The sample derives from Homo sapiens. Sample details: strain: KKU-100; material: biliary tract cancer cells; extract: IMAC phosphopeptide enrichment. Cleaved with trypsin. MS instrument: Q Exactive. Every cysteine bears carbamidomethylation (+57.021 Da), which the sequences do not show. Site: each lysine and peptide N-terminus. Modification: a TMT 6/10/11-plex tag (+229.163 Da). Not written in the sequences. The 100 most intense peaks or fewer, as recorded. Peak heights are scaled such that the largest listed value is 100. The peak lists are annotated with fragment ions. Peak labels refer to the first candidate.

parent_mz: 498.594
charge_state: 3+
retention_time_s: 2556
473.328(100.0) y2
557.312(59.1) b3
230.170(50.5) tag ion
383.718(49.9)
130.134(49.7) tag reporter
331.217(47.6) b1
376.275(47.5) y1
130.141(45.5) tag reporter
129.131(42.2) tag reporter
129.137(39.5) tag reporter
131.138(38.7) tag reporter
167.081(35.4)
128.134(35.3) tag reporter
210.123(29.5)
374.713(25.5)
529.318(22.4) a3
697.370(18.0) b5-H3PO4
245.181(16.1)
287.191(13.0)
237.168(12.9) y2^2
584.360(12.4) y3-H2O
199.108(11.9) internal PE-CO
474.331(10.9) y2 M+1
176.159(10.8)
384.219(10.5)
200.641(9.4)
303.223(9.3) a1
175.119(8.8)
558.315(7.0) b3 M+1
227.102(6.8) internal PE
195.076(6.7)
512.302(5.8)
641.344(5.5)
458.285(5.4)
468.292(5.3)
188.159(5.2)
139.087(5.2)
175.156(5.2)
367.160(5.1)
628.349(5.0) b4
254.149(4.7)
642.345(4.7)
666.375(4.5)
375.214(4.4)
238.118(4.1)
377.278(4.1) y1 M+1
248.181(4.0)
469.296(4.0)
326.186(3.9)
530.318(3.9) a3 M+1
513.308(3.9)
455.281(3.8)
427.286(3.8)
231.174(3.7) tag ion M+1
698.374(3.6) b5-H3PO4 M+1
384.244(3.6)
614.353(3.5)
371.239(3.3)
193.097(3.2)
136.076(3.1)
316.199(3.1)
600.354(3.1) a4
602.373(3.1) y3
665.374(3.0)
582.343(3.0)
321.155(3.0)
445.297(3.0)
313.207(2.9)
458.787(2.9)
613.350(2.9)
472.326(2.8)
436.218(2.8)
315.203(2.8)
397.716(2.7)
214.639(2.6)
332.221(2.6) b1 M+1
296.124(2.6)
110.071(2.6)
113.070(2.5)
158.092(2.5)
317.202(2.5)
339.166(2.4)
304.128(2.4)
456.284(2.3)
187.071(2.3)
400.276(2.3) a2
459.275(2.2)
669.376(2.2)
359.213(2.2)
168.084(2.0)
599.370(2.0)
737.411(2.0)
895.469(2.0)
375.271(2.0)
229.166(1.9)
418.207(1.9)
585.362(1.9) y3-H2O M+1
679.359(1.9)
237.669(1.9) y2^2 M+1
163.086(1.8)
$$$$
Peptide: TPEAS[+79.9663]PEPK
Confidence in the match: 0.99
Runners-up: none
Share of listed intensity explained: 63% | Source protein: 26S proteasome non-ATPase regulatory subunit 1 (PSMD1, Q99460) | Protein's organism: Homo sapiens | Observed mass: 1492.760 Da | Stretches of unproven order: P2-E3, S5-P6